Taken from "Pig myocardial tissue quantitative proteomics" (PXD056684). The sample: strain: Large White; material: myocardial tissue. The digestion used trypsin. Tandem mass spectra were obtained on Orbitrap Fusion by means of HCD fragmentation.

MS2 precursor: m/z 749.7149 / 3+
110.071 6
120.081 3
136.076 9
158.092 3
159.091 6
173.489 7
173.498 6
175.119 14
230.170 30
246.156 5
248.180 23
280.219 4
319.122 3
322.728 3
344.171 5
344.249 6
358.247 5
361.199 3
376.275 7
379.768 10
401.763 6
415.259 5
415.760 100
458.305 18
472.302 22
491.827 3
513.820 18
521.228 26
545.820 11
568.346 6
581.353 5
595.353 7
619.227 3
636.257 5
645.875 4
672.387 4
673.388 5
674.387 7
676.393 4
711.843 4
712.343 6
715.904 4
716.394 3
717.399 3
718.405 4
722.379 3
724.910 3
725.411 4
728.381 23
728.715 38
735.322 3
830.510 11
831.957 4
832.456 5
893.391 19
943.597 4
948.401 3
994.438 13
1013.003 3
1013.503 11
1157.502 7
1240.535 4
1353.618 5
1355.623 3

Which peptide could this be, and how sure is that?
{"(+229.16)-K(+229.16)GADIM(+15.99)YTGTVDC(+57.02)WR": "99%"}

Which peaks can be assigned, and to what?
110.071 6 unassigned
120.081 3 unassigned
136.076 9 Imm-Y
158.092 3 y1-17
159.091 6 Imm-W
173.489 7 unassigned
173.498 6 unassigned
175.119 14 y1
230.170 30 intact tag
246.156 5 unassigned
248.180 23 unassigned
280.219 4 unassigned
319.122 3 unassigned
322.728 3 b2(2+)
344.171 5 y2-17
344.249 6 unassigned
358.247 5 b3(2+)
361.199 3 y2
376.275 7 unassigned
379.768 10 unassigned
401.763 6 unassigned
415.259 5 unassigned
415.760 100 b4(2+)
458.305 18 unassigned
472.302 22 b5(2+)
491.827 3 unassigned
513.820 18 unassigned
521.228 26 y3
545.820 11 b6(2+)
568.346 6 unassigned
581.353 5 unassigned
595.353 7 unassigned
619.227 3 y4-17
636.257 5 y4
645.875 4 unassigned
672.387 4 unassigned
673.388 5 unassigned
674.387 7 unassigned
676.393 4 unassigned
711.843 4 unassigned
712.343 6 unassigned
715.904 4 unassigned
716.394 3 unassigned
717.399 3 unassigned
718.405 4 unassigned
722.379 3 unassigned
724.910 3 unassigned
725.411 4 unassigned
728.381 23 prec-64(3+)
728.715 38 prec-64(3+) 13C
735.322 3 y5
830.510 11 b4
831.957 4 unassigned
832.456 5 unassigned
893.391 19 y7
943.597 4 b5
948.401 3 unassigned
994.438 13 y8
1013.003 3 unassigned
1013.503 11 unassigned
1157.502 7 y9
1240.535 4 y10-64
1353.618 5 y11-64
1355.623 3 unassigned

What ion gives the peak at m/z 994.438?
The signal at m/z 994.438 is annotated y8: the last 8 residues (TGTVDCWR), charge 1+.

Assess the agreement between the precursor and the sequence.
m/z calculated: 749.7149. Resulting error: 0.0 ppm.